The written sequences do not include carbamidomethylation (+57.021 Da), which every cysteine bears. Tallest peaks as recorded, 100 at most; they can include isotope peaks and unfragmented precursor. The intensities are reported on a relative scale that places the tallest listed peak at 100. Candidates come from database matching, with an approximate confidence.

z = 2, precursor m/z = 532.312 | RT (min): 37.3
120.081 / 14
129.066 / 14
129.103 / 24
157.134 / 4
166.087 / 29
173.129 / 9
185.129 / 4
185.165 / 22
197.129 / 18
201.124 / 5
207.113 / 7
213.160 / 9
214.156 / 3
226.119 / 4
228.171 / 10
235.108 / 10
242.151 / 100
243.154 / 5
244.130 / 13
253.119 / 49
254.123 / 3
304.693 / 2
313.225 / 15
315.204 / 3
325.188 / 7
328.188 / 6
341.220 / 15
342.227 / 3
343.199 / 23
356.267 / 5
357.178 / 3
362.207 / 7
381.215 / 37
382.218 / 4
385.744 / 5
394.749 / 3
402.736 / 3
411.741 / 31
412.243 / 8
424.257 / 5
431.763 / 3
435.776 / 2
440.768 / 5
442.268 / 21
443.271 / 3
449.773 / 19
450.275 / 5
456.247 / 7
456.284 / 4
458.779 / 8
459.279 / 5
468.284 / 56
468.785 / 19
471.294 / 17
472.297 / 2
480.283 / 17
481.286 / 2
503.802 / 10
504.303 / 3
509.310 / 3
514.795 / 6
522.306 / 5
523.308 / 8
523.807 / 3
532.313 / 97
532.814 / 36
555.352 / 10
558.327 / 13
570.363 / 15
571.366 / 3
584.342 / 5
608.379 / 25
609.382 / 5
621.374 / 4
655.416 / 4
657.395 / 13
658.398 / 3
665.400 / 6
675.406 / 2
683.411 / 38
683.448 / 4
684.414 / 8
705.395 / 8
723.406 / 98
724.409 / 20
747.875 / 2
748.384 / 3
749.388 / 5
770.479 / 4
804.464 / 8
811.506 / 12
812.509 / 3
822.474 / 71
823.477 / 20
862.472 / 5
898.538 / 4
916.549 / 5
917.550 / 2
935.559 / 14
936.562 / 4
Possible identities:
1. GALVDKVKSF (confidence 0.99)
Formula: C49H82N12O14
Theoretical neutral mass: 1062.6073 Da
Explained intensity: 84%
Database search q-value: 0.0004
Observed mass: 1062.609 Da
Order not fixed by the main ion series: none
Peak labels: 120.081 immonium F, 129.066 b2, 157.134 internal AL-CO, 166.087 y1, 185.129 internal AL, 185.165 internal LV-CO, 213.160 internal LV, 214.156 a3, 228.171 internal KV, 235.108 y2-H2O, 242.151 b3, 243.154 b3 isotope, 244.130 internal DK, 253.119 y2, 254.123 y2 isotope, 304.693 y5^2+, 313.225 a4, 315.204 internal VKS, 328.188 internal LVD, 341.220 b4, 342.227 b4 isotope, 343.199 internal VDK, 356.267 internal KVK, 362.207 y6^2+, 381.215 y3, 382.218 y3 isotope, 402.736 y7-H2O^2+, 411.741 y7^2+, 412.243 y7^2+ isotope, 440.768 b9-H2O^2+, 442.268 internal VDKV, 443.271 internal VDKV isotope, 449.773 b9^2+, 450.275 b9^2+ isotope, 456.247 b5, 456.284 internal LVDK, 468.284 y8^2+, 468.785 y8^2+ isotope, 471.294 internal DKVK, 472.297 internal DKVK isotope, 480.283 y4, 481.286 y4 isotope, 503.802 y9^2+, 504.303 y9^2+ isotope, 523.308 p-H2O^2+, 523.807 p-H2O^2+ isotope, 532.313 p^2+, 532.814 p^2+ isotope, 584.342 b6, 608.379 y5, 609.382 y5 isotope, 655.416 a7, 665.400 b7-H2O, 683.411 b7, 684.414 b7 isotope, 705.395 y6-H2O, 723.406 y6, 724.409 y6 isotope, 804.464 y7-H2O, 811.506 b8, 812.509 b8 isotope, 822.474 y7, 823.477 y7 isotope, 898.538 b9, 935.559 y8, 936.562 y8 isotope

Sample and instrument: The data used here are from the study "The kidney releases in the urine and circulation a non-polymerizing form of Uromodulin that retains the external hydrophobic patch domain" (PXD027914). Species sampled: Homo sapiens. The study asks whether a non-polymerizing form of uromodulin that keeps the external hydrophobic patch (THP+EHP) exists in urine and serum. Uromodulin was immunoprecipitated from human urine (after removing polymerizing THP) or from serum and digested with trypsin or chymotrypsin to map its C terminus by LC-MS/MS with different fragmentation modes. The sample: method: Orbitrap Fusion Lumos, chymotrypsin digest, EThcD. Peptides were produced with chymotrypsin as the protease. The data were collected using HCD fragmentation.